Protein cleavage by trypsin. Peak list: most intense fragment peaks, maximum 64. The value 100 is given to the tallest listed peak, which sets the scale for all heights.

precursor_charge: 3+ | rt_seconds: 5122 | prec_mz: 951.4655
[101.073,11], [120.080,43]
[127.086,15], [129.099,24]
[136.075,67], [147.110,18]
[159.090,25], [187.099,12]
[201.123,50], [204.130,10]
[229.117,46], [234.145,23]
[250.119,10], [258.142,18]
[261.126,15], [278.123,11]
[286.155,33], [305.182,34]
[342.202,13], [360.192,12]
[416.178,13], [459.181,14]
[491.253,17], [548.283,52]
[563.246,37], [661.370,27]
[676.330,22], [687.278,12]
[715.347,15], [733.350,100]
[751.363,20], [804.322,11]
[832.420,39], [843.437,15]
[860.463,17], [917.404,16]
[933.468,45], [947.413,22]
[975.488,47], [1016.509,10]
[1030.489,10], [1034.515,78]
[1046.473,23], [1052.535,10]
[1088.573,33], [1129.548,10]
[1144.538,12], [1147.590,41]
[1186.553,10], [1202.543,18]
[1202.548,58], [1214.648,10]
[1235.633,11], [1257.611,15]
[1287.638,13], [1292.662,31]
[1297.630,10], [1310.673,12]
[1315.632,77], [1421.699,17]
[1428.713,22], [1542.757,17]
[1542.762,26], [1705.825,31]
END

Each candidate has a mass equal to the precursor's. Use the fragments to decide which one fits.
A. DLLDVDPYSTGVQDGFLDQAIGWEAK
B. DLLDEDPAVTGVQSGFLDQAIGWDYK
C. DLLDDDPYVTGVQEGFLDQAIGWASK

Pick C, DLLDDDPYVTGVQEGFLDQAIGWASK. Matching b and y ions: 2 for A, 2 for B and 17 for C.

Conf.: 90%
Fragment ions:
| m/z | ion |
|---|---|
| 120.080 | imm F |
| 136.075 | imm Y |
| 159.090 | imm W |
| 201.123 | a2 |
| 229.117 | b2 |
| 234.145 | y2 |
| 305.182 | y3 |
| 342.202 | b3 |
| 360.192 | PYV internal |
| 491.253 | y4 |
| 548.283 | y5 |
| 661.370 | y6 |
| 687.278 | b6 |
| 843.437 | y8-NH3 |
| 860.463 | y8 |
| 947.413 | b8 |
| 975.488 | y9 |
| 1046.473 | b9 |
| 1088.573 | y10 |
| 1235.633 | y11 |
| 1292.662 | y12 |
| 1421.699 | y13 |
| 1705.825 | y16 |